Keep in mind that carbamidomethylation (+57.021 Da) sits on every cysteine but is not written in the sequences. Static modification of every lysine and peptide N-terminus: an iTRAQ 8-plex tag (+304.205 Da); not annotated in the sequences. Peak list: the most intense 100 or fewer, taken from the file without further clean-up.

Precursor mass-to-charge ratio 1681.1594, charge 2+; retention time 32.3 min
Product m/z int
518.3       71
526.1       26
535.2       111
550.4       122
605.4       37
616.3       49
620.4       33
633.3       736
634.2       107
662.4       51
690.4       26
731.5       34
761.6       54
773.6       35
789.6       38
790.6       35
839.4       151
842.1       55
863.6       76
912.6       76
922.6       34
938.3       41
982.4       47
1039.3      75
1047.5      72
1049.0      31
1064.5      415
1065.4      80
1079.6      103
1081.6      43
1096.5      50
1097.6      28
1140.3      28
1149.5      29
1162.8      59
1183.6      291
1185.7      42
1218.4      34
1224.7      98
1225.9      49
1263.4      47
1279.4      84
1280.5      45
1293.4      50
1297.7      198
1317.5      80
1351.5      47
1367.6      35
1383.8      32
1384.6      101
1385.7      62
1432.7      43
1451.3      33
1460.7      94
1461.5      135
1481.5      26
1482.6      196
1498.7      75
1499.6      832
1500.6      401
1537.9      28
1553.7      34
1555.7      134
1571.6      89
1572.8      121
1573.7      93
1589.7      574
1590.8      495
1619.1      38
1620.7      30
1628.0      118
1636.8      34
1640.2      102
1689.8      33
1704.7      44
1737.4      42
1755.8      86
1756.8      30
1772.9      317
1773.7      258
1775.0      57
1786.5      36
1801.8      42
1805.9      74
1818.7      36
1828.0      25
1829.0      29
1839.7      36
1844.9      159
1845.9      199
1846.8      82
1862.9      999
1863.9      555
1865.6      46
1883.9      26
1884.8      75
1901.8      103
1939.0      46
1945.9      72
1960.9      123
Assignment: VNDGVCDCCDGTDEYNSGTVCENTCR, 99%
Elemental formula: C121[13C]7H201N40[15N]O55S5
Theoretical neutral mass: 3360.3000 Da
Precursor error: +1.2 ppm
Share of listed intensity explained: 77%
Backbone bonds with an ion: 18 of 25
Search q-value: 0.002
Neutral mass: 3360.304 Da
Annotation:
518.3 b2
550.4 y4
605.4 a3
616.3 b3-NH3
633.3 b3
634.2 b3 isotope
690.4 b4
761.6 a5
789.6 b5
839.4 y6
938.3 y7
1047.5 b7-NH3
1064.5 b7
1065.4 b7 isotope
1079.6 y9-NH3
1096.5 y9
1097.6 y9 isotope
1149.5 y19++
1183.6 y10
1224.7 b8
1297.7 y11
1367.6 b9-NH3
1384.6 b9
1385.7 b9 isotope
1460.7 y12
1481.5 b10-H2O
1482.6 b10-NH3
1499.6 b10
1500.6 b10 isotope
1571.6 y13-H2O
1572.8 y13-NH3
1573.7 y13-NH3 isotope
1589.7 y13
1590.8 y13 isotope
1704.7 y14
1755.8 b13-NH3
1756.8 b13-NH3 isotope
1772.9 b13
1773.7 b13 isotope
1805.9 y15
1844.9 y16-H2O
1845.9 y16-NH3
1846.8 y16-NH3 isotope
1862.9 y16
1863.9 y16 isotope
1883.9 b14-H2O
1884.8 b14-NH3
1901.8 b14
1960.9 y17-NH3

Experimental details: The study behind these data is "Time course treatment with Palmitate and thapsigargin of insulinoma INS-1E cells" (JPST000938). Sample source (organism): Rattus rattus. Experimental condition: material: INS-1E insulinoma cells; strain: INS-1E. Protease used: trypsin. Fragmentation: CID; instrument: LTQ Orbitrap Velos. Fragment tolerance: 0.5 m/z.